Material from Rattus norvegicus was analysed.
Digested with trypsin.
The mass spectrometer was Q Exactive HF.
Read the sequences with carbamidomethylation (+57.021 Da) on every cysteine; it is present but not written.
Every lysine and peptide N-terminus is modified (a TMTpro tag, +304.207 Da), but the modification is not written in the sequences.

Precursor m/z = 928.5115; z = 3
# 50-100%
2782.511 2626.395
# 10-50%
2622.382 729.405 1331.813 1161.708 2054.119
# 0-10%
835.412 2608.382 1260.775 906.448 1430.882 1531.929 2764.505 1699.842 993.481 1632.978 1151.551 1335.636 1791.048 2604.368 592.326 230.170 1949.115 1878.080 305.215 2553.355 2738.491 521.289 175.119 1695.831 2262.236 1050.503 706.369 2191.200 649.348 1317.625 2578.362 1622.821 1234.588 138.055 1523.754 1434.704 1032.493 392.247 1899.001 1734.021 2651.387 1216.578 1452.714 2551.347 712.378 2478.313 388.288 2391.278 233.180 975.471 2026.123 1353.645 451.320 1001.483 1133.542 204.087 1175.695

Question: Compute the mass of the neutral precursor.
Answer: 2782.513 Da, the result of (m/z minus 1.00728) times 3.

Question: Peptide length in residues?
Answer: 22 residues long.

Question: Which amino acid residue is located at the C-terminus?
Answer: R, arginine.

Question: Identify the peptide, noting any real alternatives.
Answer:
* SEAGGEASGTTTVAVKPGLWTR (almost certain)

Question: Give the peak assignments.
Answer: 175.119 -> y(1) | 729.405 -> y(6) | 1161.708 -> y(7) | 1260.775 -> y(8) | 1331.813 -> y(9) | 1430.882 -> y(10) | 1531.929 -> y(11) | 1632.978 -> y(12) | 1734.021 -> y(13) | 1791.048 -> y(14) | 1878.080 -> y(15) | 1949.115 -> y(16) | 392.247 -> b(1) | 521.289 -> b(2) | 592.326 -> b(3) | 649.348 -> b(4) | 706.369 -> b(5) | 835.412 -> b(6) | 906.448 -> b(7) | 993.481 -> b(8) | 1050.503 -> b(9) | 1151.551 -> b(10) | 1353.645 -> b(12) | 1452.714 -> b(13) | 1523.754 -> b(14) | 1622.821 -> b(15) | 712.378 -> y(6)-NH3 | 975.471 -> b(8)-H2O | 1032.493 -> b(9)-H2O | 1133.542 -> b(10)-H2O | 1234.588 -> b(11)-H2O | 1335.636 -> b(12)-H2O | 1434.704 -> b(13)-H2O | 2191.200 -> b(18)-H2O | 305.215 -> intact tag

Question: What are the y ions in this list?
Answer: y1, y6, y7, y8, y9, y10, y11, y12, y13, y14, y15 and y16.

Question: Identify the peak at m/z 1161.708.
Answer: m/z 1161.708 is assigned as y(7), that is, the last 7 residues (KPGLWTR), charge 1+.

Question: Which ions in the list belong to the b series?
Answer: b1, b2, b3, b4, b5, b6, b7, b8, b9, b10, b12, b13, b14 and b15.